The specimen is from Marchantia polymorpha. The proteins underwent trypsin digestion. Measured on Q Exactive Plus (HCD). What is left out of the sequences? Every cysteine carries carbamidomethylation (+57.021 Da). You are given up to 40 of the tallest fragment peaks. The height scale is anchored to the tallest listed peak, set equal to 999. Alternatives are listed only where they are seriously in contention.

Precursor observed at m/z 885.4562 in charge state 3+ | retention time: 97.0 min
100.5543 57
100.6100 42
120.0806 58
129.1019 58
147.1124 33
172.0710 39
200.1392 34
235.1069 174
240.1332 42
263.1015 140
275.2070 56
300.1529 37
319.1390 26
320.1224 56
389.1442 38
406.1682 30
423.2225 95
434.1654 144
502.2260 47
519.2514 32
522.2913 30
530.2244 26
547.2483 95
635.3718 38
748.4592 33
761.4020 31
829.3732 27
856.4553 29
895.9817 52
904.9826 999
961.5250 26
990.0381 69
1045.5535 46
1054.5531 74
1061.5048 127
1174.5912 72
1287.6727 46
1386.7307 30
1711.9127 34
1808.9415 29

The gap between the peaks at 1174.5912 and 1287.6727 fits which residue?
The difference is 113.0815, which corresponds to leucine or isoleucine (L/I), residue mass 113.0841.

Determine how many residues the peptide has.
Peptide length = 24 residues.

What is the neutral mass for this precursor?
The neutral mass is 2653.347 Da, from (m/z − 1.00728) × 3.

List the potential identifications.
DFGNIEGLPPLDVILGQDDEIEKK
Est. probability: 0.99

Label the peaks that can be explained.
- 120.0806: imm(F)
- 129.1019: y1-H2O
- 147.1124: y1
- 172.0710: internal GN
- 235.1069: a2
- 263.1015: b2
- 275.2070: y2
- 300.1529: internal IEG
- 319.1390: internal FGN
- 320.1224: b3
- 406.1682: a4
- 423.2225: internal PPLD
- 434.1654: b4
- 519.2514: a5
- 522.2913: internal PPLDV
- 530.2244: b5-NH3
- 547.2483: b5
- 635.3718: internal PPLDVI
- 761.4020: y6
- 829.3732: b8-NH3
- 856.4553: y15^2
- 895.9817: y16-H2O^2
- 904.9826: y16^2
- 961.5250: y17^2
- 990.0381: y18^2
- 1045.5535: y19-H2O^2
- 1054.5531: y19^2
- 1061.5048: y9
- 1174.5912: y10
- 1287.6727: y11
- 1386.7307: y12
- 1711.9127: y15
- 1808.9415: y16

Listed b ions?
b2, b3, b4 and b5.